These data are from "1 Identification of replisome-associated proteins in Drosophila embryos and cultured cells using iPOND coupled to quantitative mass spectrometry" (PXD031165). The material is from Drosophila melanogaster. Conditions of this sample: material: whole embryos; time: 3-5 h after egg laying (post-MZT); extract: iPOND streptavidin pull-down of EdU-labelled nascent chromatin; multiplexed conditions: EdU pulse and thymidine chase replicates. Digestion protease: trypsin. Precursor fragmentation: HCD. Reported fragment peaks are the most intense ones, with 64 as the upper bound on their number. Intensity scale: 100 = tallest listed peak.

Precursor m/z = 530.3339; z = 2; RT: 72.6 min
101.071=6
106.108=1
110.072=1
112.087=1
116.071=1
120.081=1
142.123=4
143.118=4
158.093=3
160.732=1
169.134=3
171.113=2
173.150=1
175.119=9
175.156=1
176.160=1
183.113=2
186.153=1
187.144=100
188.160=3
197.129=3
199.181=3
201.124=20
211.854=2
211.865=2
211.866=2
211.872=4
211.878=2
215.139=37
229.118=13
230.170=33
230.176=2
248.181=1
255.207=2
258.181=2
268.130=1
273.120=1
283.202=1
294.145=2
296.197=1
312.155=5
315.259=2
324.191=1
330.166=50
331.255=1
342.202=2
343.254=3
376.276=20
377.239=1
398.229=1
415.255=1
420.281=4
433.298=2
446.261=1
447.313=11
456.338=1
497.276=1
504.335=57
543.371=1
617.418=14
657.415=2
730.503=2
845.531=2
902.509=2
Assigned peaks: 376.28 is y1 +K(+229.16), 447.31 is y2 +A, 504.34 is y3 +G, 617.42 is y4 +I, 730.50 is y5 +L, 845.53 is y6 +D, 215.14 is b2 +TL, 330.17 is b3 +D, 197.13 is b2-H2O, 312.16 is b3-H2O, 187.14 is a2, 143.12 is internal-IG-CO, 171.11 is internal-IG, 201.12 is internal-LD-CO, 229.12 is internal-LD, 342.20 is internal-LDL, 230.17 is whole tag
Plausible peptides:
1) TLDLIGAK(+229.16) (prob. 0.99)
Theoretical neutral mass: 1058.6539 Da; Precursor error: -0.6 ppm; Matched intensity: 80%; Cleavages seen: 6 of 7; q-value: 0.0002; Observed mass: 1058.653 Da; Residues the ladder does not order: T1-L2